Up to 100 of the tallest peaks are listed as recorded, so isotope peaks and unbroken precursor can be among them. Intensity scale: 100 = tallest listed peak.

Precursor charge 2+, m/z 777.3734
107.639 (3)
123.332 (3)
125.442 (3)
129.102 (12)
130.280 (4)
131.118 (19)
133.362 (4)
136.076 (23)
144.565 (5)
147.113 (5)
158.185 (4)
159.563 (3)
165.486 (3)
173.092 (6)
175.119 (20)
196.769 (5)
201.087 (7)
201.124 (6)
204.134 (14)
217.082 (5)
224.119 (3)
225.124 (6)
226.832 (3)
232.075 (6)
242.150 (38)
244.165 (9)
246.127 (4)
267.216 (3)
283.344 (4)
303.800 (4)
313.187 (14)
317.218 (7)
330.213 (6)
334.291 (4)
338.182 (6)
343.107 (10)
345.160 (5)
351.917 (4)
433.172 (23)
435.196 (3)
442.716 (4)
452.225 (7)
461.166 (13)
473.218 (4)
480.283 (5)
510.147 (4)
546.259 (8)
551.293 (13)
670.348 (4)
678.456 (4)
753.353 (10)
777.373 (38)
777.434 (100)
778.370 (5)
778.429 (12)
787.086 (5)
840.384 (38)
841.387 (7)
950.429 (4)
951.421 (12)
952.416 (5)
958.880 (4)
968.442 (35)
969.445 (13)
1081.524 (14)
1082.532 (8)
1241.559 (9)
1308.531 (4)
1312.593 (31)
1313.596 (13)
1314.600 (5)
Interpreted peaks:
* 242.15 = b2
* 840.38 = y7
* 777.37 = prec(2+)
* 968.44 = y8
* 1312.59 = y11
* 136.08 = immonium Y
* 175.12 = y1
* 1081.52 = y9
* 313.19 = b3
* 551.29 = y4
* 969.45 = y8 M+1
* 1313.60 = y11 M+1
* 951.42 = y8-NH3
* 753.35 = y6
* 1241.56 = y10
* 1082.53 = y9 M+1
* 841.39 = y7 M+1
* 452.23 = y3
* 225.12 = b2-NH3
* 338.18 = y2
* 232.08 = int AC[Carbamidomethyl]
* 345.16 = int AC[Carbamidomethyl]L
* 1314.60 = y11 M+2
* 952.42 = y8-NH3 M+1
* 950.43 = y8-H2O
* 473.22 = b4
* 435.20 = y3-NH3
Match: LQAC[Carbamidomethyl]LQSSDVNYR [0.99]
Elemental formula: C64H104N20O23S | Calculated mass: 1552.7304 Da | Matched intensity: 51% | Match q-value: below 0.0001 | From protein: Interferon-related developmental regulator 2 (ifrd2, A0A8C4IRT2) | Position in protein: 278-290 | Species: Dicentrarchus labrax

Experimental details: The origin of the sample is Dicentrarchus labrax. The peptides come from proteins digested with trypsin. Acquired on Q Exactive.